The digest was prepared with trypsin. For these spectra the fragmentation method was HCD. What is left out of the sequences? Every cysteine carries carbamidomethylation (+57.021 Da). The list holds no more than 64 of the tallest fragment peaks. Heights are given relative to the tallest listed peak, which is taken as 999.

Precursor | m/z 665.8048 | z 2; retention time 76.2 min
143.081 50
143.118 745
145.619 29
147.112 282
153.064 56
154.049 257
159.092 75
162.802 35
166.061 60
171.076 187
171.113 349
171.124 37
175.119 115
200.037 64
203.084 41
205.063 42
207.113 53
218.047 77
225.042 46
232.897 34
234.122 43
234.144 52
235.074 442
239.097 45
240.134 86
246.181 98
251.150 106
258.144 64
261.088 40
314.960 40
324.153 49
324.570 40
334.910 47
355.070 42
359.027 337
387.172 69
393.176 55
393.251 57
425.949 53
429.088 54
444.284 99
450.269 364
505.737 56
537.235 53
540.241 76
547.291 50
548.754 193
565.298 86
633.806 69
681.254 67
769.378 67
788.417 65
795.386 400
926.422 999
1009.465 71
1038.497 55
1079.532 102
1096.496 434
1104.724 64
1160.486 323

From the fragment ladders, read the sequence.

For precursor m/z 665.8048 and charge 2+: neutral mass 1329.595 Da.

y ions read from the C-terminal end; the starting point is water plus a proton (19.018):
y1 147.112: +128.094 = K
y2 246.181: +99.069 = V
y3 393.251: +147.070 = F
y4 450.269: +57.018 = G
y5 565.298: +115.029 = D
y7 795.386: +230.088 = possibly E + T (order not shown)
y8 926.422: +131.036 = M
y10 1160.486: +234.064 = possibly M(+15.99) + S (order not shown)
Taking the last y ion from MH+ leaves 170.12 = possibly A + V, or G + L/I (order not shown)

Stepping through the b ions from the N-terminus, beginning from a proton (1.007):
b2 171.113: +170.106 = possibly A + V, or G + L/I (order not shown)
b3 258.144: +87.031 = S

Given the precursor mass, the b ion at 258.144 and the y ion at 926.422 break bonds that are 147.04 apart: M(+15.99)

These steps get as far as [gap 170.106]SM[+15.9949]M[gap 230.088]DGFVK, leaving the gaps open.

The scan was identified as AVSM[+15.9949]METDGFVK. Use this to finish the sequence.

170.106 = AV (calculated 170.106)
230.088 = ET (calculated 230.090)
Whole peptide: calculated 1329.594 Da, measured 1329.595.

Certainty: secure, 98%
Peak identities: 926.422 [y8] | 143.118 [a2] | 235.074 [internal SM[+15.9949]] | 1096.496 [y10-CH4SO] | 795.386 [y7] | 450.269 [y4] | 171.113 [b2] | 1160.486 [y10] | 147.112 [y1] | 246.181 [y2] | 565.298 [y5] | 240.134 [b3-H2O] | 1009.465 [y9-CH4SO] | 387.172 [b4-H2O] | 633.806 [prec-CH4SO 2+] | 258.144 [b3] | 393.251 [y3] | 537.235 [y9 2+] | 547.291 [y5-H2O] | 261.088 [internal ME]